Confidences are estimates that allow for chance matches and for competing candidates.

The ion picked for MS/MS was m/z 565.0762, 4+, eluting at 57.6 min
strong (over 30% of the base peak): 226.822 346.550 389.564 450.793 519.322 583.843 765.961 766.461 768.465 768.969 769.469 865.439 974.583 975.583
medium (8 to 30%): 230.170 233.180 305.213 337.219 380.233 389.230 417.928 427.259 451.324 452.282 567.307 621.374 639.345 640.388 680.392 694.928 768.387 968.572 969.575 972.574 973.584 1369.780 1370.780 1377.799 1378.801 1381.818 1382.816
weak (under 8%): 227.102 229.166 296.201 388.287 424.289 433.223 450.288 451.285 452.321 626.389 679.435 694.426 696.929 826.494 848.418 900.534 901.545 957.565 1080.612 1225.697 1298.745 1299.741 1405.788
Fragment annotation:
  305.21 cleaved tag
  346.55 b3^3
  389.56 b4^3
  427.26 b5^3
  433.22 y7^2
  450.79 b2^2
  519.32 b3^2
  583.84 b4^2
  639.35 y5
  640.39 b5^2
  696.93 b6^2
  768.39 y6
  848.42 y7-NH3
  865.44 y7
Matches:
* (+304.21)-YK(+304.21)HEIIPEVTYTR [very high]
Mods: a TMTpro tag on the N-terminus and a TMTpro tag on K2
Precursor error: -0.3 ppm
Bond coverage: 7 of 12
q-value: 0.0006
From protein: Organic solvent tolerance protein (ostA, Q6MLA3)
Protein positions: 532-544
Order taken from the database: Y1-K2, V9-R13

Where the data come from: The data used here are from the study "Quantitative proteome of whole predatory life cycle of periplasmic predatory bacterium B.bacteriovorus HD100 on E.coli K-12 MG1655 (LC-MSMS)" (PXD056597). Origin (species): Bdellovibrio bacteriovorus HD100. Sample details: strain: HD100 and K-12 MG1655; material: cell pellet; genotype: wild type; medium: Ca/HEPES buffer. Digestion: trypsin. MS used: Orbitrap Fusion Lumos.